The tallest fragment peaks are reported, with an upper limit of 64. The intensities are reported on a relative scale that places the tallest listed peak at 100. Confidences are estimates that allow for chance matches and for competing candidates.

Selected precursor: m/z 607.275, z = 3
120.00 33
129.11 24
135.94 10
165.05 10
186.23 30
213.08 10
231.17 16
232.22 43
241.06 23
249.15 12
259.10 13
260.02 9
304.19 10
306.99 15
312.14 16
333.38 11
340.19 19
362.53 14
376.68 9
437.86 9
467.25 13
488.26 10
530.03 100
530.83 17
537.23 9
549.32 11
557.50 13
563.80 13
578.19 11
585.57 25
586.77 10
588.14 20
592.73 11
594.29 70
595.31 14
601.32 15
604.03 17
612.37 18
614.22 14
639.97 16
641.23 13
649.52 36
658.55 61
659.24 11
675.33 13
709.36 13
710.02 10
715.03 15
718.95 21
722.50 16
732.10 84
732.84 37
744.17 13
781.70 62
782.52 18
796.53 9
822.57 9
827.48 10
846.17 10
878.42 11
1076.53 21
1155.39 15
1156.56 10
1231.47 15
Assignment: EEVFQEPAEEERDGR - near certain, 99%
Mods: none
Elemental formula: C75H114N22O31
Share of listed intensity explained: 47%
Bond coverage: 8 of 14
Organism: Homo sapiens
Observed mass: 1818.803 Da
Residues whose order the peaks leave open: P7-E11, R12-D13, G14-R15
Fragment assignments:
- y2+, 232.22
- y9++, 530.03
- y10++, 594.29
- y11++, 658.55
- y12++, 732.10
- y13++, 781.70
- y14++, 846.17
- b2+, 259.10
- b11++, 659.24
- y5-H2O+, 614.22
- y11-H2O++, 649.52
- b2-H2O+, 241.06
- b3-H2O+, 340.19
- a2+, 231.17
- precursor-H2O+++, 601.32
- immonium F, 120.00

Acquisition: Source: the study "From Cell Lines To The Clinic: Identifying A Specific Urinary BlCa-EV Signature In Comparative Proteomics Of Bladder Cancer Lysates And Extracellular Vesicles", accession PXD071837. The analysed material came from Homo sapiens. Enzyme: trypsin. Spectra from Orbitrap Eclipse, fragmentation method HCD. The fragment scans are low resolution (about ±0.5 m/z).